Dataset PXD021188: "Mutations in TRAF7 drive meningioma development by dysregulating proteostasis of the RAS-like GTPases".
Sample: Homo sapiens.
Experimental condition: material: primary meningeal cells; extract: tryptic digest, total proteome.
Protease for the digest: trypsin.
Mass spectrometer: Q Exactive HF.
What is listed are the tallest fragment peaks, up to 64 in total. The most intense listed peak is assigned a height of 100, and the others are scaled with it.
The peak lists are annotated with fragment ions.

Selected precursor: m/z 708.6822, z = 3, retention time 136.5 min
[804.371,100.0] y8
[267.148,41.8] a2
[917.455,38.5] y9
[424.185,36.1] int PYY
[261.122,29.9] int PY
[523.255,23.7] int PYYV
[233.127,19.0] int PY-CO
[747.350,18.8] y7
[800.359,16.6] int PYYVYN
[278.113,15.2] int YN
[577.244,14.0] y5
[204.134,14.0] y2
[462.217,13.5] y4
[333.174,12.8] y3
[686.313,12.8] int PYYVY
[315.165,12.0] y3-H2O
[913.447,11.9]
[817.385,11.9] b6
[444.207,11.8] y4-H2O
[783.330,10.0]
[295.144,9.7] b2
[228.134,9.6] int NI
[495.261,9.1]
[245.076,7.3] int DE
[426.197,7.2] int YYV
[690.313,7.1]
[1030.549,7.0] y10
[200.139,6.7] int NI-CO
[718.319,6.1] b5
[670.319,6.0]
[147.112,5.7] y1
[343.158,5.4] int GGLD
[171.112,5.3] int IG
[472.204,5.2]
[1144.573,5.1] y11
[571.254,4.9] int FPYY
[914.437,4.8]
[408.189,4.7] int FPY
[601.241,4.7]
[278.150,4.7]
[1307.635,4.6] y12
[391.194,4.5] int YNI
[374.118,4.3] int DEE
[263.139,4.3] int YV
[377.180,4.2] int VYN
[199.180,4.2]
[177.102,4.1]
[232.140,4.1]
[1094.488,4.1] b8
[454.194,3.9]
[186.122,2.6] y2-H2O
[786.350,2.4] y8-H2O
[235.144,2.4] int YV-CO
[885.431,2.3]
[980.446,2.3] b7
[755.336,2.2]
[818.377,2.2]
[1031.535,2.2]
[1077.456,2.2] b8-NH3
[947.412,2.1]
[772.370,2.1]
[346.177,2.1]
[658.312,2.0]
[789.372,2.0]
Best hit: FFPYYVYNIIGGLDEEGK
Assignment confidence: almost certain
Elemental formula: C103H142N20O29
Mass error: -0.2 ppm
Share of listed intensity explained: 85%
Bonds covered: 13 of 17
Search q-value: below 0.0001
Protein: Proteasome subunit beta type-1 (PSMB1, P20618)
Protein positions: 129-146
Species: Homo sapiens
Measured neutral mass: 2123.025 Da